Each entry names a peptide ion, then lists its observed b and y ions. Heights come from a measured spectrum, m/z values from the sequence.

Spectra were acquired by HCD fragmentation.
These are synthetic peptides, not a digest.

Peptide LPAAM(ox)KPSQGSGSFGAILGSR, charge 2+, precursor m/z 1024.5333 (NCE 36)
(175.119,8) (y1)
(211.144,15) (b2)
(262.151,2) (y2)
(282.181,16) (b3)
(319.172,8) (y3)
(353.218,16) (b4)
(432.257,9) (y4)
(500.254,8) (b5)
(545.341,3) (y5)
(616.378,2) (y6)
(628.349,5) (b6)
(673.399,5) (y7)
(710.863,5) (y15(2+))
(774.910,7) (y16(2+))
(820.468,4) (y8)
(907.500,4) (y9)
(964.521,8) (y10)
(967.991,1) (y20(2+))
(1051.553,5) (y11)
(1108.575,18) (y12)
(1236.633,5) (y13)
(1323.665,9) (y14)
(1420.718,100) (y15)
(1548.813,8) (y16)

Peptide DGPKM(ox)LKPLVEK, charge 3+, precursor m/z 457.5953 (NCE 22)
(147.113,31) (y1)
(173.056,4) (b2)
(276.155,7) (y2)
(293.184,45) (y5(2+))
(357.231,1) (y6(2+))
(375.224,7) (y3)
(393.713,34) (b7(2+))
(398.203,2) (b4)
(442.239,3) (b8(2+))
(487.291,3) (y8(2+))
(498.781,6) (b9(2+))
(545.239,4) (b5)
(548.315,18) (b10(2+))
(551.339,3) (y9(2+))
(585.361,100) (y5)
(599.865,12) (y10(2+))
(612.836,46) (b11(2+))
(628.376,3) (y11(2+))
(658.323,40) (b6)
(786.418,9) (b7)

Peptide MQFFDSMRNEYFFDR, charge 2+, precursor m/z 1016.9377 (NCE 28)
(175.119,65) (y1)
(260.106,18) (b2)
(407.175,10) (b3)
(437.214,3) (y3)
(584.283,4) (y4)
(682.806,100) (y10(2+))
(740.320,8) (y11(2+))
(747.346,22) (y5)
(887.388,4) (y13(2+))
(990.432,8) (y7)
(1043.444,4) (b8)
(1286.529,13) (b10)
(1449.593,6) (b11)
(1596.661,7) (b12)
(1858.756,31) (b14)